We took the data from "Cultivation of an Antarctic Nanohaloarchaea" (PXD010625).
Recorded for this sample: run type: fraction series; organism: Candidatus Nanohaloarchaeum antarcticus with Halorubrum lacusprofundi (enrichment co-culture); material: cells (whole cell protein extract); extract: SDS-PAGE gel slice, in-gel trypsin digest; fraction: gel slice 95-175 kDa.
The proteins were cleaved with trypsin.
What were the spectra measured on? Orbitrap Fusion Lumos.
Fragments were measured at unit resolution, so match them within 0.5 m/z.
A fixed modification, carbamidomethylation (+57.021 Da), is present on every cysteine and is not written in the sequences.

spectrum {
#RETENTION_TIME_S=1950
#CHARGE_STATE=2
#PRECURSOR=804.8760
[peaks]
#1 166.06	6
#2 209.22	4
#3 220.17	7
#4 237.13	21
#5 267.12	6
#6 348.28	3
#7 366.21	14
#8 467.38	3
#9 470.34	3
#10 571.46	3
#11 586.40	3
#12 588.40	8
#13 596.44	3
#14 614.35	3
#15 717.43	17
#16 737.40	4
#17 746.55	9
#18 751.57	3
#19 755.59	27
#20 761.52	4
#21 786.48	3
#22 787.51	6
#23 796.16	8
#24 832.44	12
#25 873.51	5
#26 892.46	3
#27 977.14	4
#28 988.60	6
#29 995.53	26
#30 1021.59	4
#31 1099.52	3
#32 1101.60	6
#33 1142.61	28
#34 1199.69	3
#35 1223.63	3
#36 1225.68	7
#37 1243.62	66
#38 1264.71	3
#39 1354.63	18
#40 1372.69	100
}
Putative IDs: {"VHETFYDEWAGVR": "very high"}
Calculated mass: 1607.7369 Da | Mass error: +0.4 ppm | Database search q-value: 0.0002
Interpreted peaks:
m/z 209.22: a2+
m/z 220.17: b2-NH3+
m/z 237.13: b2+
m/z 348.28: b3-H2O+
m/z 366.21: b3+
m/z 467.38: b4+
m/z 571.46: y5-NH3+
m/z 586.40: a5+
m/z 588.40: y5+
m/z 596.44: b5-H2O+
m/z 614.35: b5+
m/z 717.43: y6+
m/z 746.55: y12-H2O++
m/z 755.59: y12++
m/z 796.16: prec-H2O++
m/z 832.44: y7+
m/z 892.46: b7+
m/z 995.53: y8+
m/z 1021.59: b8+
m/z 1142.61: y9+
m/z 1225.68: y10-H2O+
m/z 1243.62: y10+
m/z 1354.63: y11-H2O+
m/z 1372.69: y11+